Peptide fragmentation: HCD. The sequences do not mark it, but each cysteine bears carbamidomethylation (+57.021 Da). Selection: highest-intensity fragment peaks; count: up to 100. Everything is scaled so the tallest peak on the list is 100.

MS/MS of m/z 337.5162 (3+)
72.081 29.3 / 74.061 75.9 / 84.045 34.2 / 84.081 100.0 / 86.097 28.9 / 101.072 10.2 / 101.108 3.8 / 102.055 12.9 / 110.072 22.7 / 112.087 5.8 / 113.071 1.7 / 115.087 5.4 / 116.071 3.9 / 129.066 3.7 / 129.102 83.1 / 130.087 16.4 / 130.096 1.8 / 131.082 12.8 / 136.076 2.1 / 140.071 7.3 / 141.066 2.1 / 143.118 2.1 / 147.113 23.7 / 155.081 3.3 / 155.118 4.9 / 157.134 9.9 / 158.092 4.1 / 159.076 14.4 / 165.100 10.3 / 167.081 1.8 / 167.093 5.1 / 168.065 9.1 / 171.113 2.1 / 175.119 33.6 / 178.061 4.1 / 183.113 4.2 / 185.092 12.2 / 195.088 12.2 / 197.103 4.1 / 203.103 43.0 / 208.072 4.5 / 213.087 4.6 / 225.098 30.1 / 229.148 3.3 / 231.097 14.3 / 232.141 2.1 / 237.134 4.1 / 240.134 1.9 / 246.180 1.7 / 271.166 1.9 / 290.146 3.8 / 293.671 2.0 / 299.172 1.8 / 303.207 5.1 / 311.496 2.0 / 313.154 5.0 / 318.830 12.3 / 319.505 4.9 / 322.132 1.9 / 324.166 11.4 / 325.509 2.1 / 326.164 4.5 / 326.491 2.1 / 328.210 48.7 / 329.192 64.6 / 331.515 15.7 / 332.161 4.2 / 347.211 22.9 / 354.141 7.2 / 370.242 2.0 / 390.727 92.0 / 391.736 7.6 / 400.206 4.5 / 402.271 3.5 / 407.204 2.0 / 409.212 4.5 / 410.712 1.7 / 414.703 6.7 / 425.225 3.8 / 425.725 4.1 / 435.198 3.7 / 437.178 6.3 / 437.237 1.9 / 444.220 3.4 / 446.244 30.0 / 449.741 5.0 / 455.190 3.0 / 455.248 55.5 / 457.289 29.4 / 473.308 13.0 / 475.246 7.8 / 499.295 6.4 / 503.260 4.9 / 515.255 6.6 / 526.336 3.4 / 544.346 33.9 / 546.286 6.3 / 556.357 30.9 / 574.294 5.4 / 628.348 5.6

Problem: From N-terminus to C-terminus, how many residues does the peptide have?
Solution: Residue count: 9.

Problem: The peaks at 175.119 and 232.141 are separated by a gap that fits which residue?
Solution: Difference 57.022, in line with glycine (G) (residue mass 57.021).

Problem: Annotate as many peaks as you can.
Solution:
72.081	V immonium
74.061	a1
84.045	E-H2O immonium
84.081	K-NH3 immonium
101.108	K immonium
102.055	E immonium
110.072	H immonium
112.087	R-NH3 immonium
155.081	internal PG
158.092	y1-NH3
165.100	y3^2
175.119	y1
197.103	internal SH-CO
203.103	a2
213.087	b2-H2O
225.098	internal SH
229.148	y4^2
231.097	b2
232.141	y2
237.134	internal HV
324.166	internal SHV
329.192	y3
331.515	prec-H2O^3
347.211	y6^2
354.141	internal ESH
390.727	y7^2
437.178	b4-H2O
446.244	y8-H2O^2
455.190	b4
455.248	y8^2
457.289	y4
556.357	y5

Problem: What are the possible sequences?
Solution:
- TESHVKPGR - almost certain, 99%